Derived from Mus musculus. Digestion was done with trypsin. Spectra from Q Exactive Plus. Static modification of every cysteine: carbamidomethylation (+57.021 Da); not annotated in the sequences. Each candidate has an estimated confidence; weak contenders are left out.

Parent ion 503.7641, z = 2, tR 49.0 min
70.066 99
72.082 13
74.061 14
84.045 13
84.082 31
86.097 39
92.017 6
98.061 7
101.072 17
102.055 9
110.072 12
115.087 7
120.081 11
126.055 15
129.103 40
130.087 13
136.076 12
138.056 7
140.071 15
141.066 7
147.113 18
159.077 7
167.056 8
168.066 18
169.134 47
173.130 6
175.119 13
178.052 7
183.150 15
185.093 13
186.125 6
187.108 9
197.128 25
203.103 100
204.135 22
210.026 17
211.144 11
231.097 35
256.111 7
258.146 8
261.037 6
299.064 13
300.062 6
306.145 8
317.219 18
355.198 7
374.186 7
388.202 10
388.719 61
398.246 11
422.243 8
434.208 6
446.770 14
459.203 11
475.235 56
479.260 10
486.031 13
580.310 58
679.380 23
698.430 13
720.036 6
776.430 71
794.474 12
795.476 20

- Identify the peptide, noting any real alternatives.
    TEPVTGFQK (confident)

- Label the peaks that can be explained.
  147.113 y_1, 422.243 y_3, 479.260 y_4, 580.310 y_5, 679.380 y_6, 776.430 y_7, 388.719 y_7(2+), 231.097 b_2, 129.103 y_1-H2O, 130.087 y_1-NH3, 258.146 y_2-NH3, 74.061 a_1, 203.103 a_2, 141.066 internal TG-H2O, 159.077 internal TG, 169.134 internal PV-CO, 197.128 internal PV, 306.145 internal TGF, 355.198 internal PVTG, 70.066 P immonium, 72.082 V immonium, 84.045 E-H2O immonium, 84.082 K-NH3 immonium, 101.072 Q immonium, 102.055 E immonium, 120.081 F immonium